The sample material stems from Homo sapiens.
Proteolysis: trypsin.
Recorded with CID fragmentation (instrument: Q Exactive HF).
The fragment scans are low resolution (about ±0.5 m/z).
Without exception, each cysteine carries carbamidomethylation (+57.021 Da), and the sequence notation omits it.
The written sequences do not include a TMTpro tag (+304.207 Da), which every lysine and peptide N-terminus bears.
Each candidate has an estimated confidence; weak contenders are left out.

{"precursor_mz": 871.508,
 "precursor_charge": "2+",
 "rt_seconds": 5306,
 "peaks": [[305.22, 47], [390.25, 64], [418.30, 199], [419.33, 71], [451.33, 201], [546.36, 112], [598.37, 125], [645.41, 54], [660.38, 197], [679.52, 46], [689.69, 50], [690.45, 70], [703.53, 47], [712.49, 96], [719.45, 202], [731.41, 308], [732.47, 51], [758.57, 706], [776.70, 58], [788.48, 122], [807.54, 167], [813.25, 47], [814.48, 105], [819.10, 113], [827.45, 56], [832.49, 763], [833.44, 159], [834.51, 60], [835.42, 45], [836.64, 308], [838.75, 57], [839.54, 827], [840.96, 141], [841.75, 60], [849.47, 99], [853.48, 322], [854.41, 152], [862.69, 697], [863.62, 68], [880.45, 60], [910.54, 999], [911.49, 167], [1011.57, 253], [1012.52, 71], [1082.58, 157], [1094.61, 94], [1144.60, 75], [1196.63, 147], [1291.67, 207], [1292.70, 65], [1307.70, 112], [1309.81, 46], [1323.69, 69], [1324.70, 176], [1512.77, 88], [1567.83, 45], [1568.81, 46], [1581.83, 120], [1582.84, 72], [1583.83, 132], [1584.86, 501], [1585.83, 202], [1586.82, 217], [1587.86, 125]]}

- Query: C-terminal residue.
  The residue is lysine (K).

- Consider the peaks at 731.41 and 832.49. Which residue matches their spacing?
  Taking the difference yields 101.08, in agreement with threonine (T), residue mass 101.05.

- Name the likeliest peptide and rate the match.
  #1 LQNATPTNFK: 0.99

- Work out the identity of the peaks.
  910.54 y5 | 832.49 b5 | 862.69 parent-H2O++ | 731.41 b4 | 1011.57 y6 | 1291.67 b9 | 451.33 y1 | 418.30 b1 | 660.38 b3 | 1324.70 y9 | 833.44 b5 iso1 | 1082.58 y7 | 1196.63 y8 | 598.37 y2 | 1307.70 y9-NH3 | 546.36 b2 | 814.48 b5-H2O | 712.49 y3 | 1144.60 b8 | 419.33 b1 iso1 | 1292.70 b9 iso1 | 390.25 a1 | 732.47 b4 iso1 | 703.53 a4

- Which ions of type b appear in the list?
  b1, b2, b3, b4, b5, b8 and b9.